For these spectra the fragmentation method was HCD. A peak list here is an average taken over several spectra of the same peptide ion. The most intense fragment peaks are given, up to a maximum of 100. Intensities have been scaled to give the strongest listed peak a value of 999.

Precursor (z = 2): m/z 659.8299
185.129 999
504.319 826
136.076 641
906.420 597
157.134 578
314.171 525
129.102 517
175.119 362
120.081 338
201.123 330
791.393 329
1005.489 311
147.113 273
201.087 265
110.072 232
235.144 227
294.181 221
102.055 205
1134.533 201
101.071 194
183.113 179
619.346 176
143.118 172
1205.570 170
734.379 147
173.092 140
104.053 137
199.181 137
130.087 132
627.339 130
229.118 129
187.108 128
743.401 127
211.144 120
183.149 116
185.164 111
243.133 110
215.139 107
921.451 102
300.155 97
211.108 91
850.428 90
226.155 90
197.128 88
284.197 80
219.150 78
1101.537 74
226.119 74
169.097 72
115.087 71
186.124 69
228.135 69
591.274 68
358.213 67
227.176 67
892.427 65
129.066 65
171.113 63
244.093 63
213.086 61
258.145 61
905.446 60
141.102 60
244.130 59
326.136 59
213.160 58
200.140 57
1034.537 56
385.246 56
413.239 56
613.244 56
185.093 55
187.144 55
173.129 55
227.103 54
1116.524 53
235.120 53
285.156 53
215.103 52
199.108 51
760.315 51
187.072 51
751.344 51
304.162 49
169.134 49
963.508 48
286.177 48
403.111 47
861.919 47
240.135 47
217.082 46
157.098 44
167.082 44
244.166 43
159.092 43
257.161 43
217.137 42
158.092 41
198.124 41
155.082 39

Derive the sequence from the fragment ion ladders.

For precursor m/z 659.8299 and charge 2+: neutral mass 1317.645 Da.

The y ladder begins at 19.018 (water plus a proton) and is read from the C-terminus:
y1 147.113: +128.095 = K
y2 294.181: +147.068 = F
y4 504.319: +210.138 = maybe L/I + P; order not shown
y5 619.346: +115.027 = D
y6 734.379: +115.033 = perhaps D
y7 791.393: +57.014 = G
y8 906.420: +115.027 = D
y9 1005.489: +99.069 = V
y10 1134.533: +129.044 = E
y11 1205.570: +71.037 = A
Subtract the last y ion from the whole peptide (MH+): 113.08 = L/I

Start at 1.007 (a proton) and follow the b series from the N-terminus:
b2 185.129: +184.122 = maybe A + L/I; order not shown
b3 314.171: +129.042 = E
b4 413.239: +99.068 = V

Together the steps give LAEVDG{115.033}D{210.138}FK, with each open stretch written as its mass. L is written for L/I.

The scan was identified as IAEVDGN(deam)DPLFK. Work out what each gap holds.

- N(deam): calculated 115.027, observed 115.033
- PL: calculated 210.137, observed 210.138
Whole peptide: calculated 1317.645 Da, measured 1317.645.

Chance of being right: 0.99
Explained peaks: 102.055 = immonium E; 120.081 = immonium F; 129.102 = y1-H2O; 130.087 = y1-NH3; 147.113 = y1; 157.134 = a2; 173.092 = internal AE-CO; 183.149 = internal PL-CO; 185.093 = internal DP-CO; 185.129 = b2; 187.108 = internal VD-CO; 201.087 = internal AE; 201.123 = internal EV-CO; 211.108 = internal EV-H2O; 211.144 = internal PL; 213.086 = internal DP; 215.103 = internal VD; 229.118 = internal EV; 286.177 = a3; 294.181 = y2; 300.155 = internal AEV; 314.171 = b3; 358.213 = internal PLF; 385.246 = a4; 403.111 = internal DGN(deam)D; 413.239 = b4; 504.319 = y4; 619.346 = y5; 734.379 = y6; 791.393 = y7; 906.420 = y8; 1005.489 = y9; 1116.524 = y10-H2O; 1134.533 = y10; 1205.570 = y11